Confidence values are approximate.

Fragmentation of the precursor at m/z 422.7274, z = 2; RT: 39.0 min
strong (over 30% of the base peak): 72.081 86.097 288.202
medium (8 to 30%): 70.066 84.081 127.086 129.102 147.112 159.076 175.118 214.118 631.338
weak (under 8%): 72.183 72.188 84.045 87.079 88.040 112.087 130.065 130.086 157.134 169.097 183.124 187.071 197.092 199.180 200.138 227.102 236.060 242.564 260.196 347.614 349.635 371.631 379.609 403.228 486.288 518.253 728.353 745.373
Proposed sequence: VNLDDLR (confident)
Theoretical neutral mass: 843.4450 Da
Precursor mass error: -5.7 ppm
Intensity explained: 62%
Cleavages seen: 6 of 6
Species: Nitrospira moscoviensis
Order not shown by the fragments: none
Assigned peaks: 72.081 -> imm. V, 86.097 -> imm. L/I, 88.040 -> imm. D, 112.087 -> imm. R-NH3, 175.118 -> y1, 197.092 -> b2-NH3, 214.118 -> b2, 288.202 -> y2, 403.228 -> y3, 518.253 -> y4, 631.338 -> y5, 728.353 -> y6-NH3, 745.373 -> y6

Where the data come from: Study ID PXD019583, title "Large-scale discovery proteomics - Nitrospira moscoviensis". Species sampled: Nitrospira moscoviensis. Sample conditions: run type: fraction series; strain: M-1; genome: NZ_CP011801.1; material: cells; medium: NOB mineral salts medium with nitrite; setting: membrane bioreactor, steady state; extract: soluble protein fraction, high pH reversed-phase fractionated; fraction: high pH fraction 2. Protein cleavage by trypsin. Instrument: Q Exactive.